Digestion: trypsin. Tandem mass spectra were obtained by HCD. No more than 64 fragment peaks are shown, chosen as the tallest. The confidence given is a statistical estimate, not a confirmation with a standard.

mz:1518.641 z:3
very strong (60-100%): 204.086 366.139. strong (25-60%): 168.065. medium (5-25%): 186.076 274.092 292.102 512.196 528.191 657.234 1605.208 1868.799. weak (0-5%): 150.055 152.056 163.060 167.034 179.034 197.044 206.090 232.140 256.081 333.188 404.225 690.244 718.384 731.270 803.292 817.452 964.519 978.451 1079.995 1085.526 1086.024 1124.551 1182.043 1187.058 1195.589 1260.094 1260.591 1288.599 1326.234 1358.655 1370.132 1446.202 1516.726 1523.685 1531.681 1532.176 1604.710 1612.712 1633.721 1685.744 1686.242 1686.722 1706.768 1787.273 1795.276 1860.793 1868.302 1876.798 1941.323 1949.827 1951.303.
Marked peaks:
232.140 → y2+ +GR
333.188 → y3+ +T
404.225 → y4+ +A
718.384 → y7+ +SNL
817.452 → y8+ +V
964.519 → y9+ +F
1124.551 → y10+ +C(+57.02)
1195.589 → y11+ +A
1358.655 → y12+ +Y
1516.726 → y14+ +GT
978.451 → y18++
168.065 → ox HexNAc-2H2O
186.076 → ox HexNAc-H2O
204.086 → ox HexNAc
274.092 → ox NeuAc-H2O
292.102 → ox NeuAc
366.139 → ox HexHexNAc
512.196 → ox HexHexNAcFuc
528.191 → ox Hex2HexNAc
657.234 → ox HexHexNAcNeuAc
1085.526 → Y0++
1187.058 → Y1++
1260.094 → Y1+Fuc++
1288.599 → Y2++
1531.681 → Y5++
1086.024 → Y0++ 13C
1260.591 → Y1+Fuc++ 13C
1532.176 → Y5++ 13C
Plausible peptides: {"ITPNNNGTYAC(+57.02)FVSNLATGR carrying about 2384 Da of N-glycan of unsettled composition": "90%"}